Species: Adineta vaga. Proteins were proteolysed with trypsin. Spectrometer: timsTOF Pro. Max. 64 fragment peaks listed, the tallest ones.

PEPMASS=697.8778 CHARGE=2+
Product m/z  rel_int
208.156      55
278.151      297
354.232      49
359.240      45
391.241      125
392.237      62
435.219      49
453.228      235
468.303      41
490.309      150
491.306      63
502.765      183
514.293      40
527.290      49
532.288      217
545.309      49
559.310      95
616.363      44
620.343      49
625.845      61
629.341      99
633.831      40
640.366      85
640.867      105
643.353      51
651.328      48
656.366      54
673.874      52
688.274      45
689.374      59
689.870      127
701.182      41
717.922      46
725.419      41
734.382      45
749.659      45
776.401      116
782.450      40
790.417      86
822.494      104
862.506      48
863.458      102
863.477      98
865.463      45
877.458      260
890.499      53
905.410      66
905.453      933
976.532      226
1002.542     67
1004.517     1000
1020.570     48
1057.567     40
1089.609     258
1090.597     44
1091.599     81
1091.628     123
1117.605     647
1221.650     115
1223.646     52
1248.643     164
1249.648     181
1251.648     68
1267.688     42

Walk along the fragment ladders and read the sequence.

The neutral mass of the precursor (m/z 697.8778, 2+) is 1393.741 Da.

The y ladder begins at 19.018 (water plus a proton) and is read from the C-terminus:
y2 278.151: +259.133 = a gap that could be K + M
y3 391.241: +113.090 = L/I
y4 490.309: +99.068 = V
y ion 863.477: +373.168 = residues left unassigned
What is left from the last y ion to MH+: 531.27 = residues left unassigned

b ions in order from the N-terminus, measured from a proton (1.007):
b ion 532.288: +531.281 = residues left unassigned
b ion 629.341: +97.053 = P
b ion 776.401: +147.060 = F
b ion 905.453: +129.052 = E
b ion 1004.517: +99.064 = V
b ion 1117.605: +113.088 = L/I
b ion 1248.643: +131.038 = M
Delta (MH+ - H2O - last b): 128.09 = K

Combined: [531.281]PFEVLMK. These steps give only the mass of each gap. L stands for leucine or isoleucine, which have the same mass.

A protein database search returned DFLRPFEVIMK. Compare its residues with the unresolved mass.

DFLR weighs 531.281, for the gap of 531.281.
Calculated mass 1393.743 Da; observed 1393.741 Da.

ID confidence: 0.99
Assignments:
278.151,y2
391.241,y3
490.309,y4
863.477,y7
640.366,y10(2+)
532.288,b4
629.341,b5
776.401,b6
905.453,b7
453.228,b7(2+)
1004.517,b8
502.765,b8(2+)
1117.605,b9
559.310,b9(2+)
1248.643,b10
1002.542,y8-NH3
877.458,a7
976.532,a8
1089.609,a9
689.374,parent-NH3(2+)
640.867,y10(2+)+i
1249.648,b10+i